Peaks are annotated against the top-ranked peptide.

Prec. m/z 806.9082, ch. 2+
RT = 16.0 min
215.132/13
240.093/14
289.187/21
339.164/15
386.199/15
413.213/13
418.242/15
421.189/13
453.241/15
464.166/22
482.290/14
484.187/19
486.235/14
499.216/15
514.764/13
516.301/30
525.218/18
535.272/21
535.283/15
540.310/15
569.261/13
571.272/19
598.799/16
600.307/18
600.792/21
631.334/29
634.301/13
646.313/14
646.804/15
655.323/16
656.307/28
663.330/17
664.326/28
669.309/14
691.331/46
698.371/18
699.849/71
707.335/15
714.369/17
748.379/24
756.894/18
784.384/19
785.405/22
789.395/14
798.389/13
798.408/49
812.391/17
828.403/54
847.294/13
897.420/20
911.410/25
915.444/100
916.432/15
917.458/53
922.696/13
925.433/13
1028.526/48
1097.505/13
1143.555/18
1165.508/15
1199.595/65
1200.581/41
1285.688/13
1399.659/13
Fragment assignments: y3 +AAK (289.187) | y5 +VQ (516.301) | y6 +D (631.334) | y7 +T(-18.01) (714.369) | y8 +N (828.403) | y9 +S (915.444) | y10 +L (1028.526) | y10^2 (514.764) | y12 +GN (1199.595) | y12^2 (600.307) | y13^2 +Q (664.326) | y14^2 +A (699.849) | b7 (698.371) | b8 +S (785.405) | b11 +NT(-18.01)D (1097.505) | y9-H2O (897.420) | y13-H2O^2 (655.323) | y14-NH3^2 (691.331) | b5-H2O (453.241) | prec-NH3^2 (798.408)
Candidate sequences:
#1 TIAQGNLSNT(-18.01)DVQAAK: probable
PTMs: dehydration on T10 | Elemental formula: C67H113N21O25 | Error: -12.3 ppm | Explained intensity: 47%

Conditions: Conditions of this sample: organism: Macaca fascicularis; material: sperm. The digestion used trypsin. Spectra were acquired on timsTOF Pro.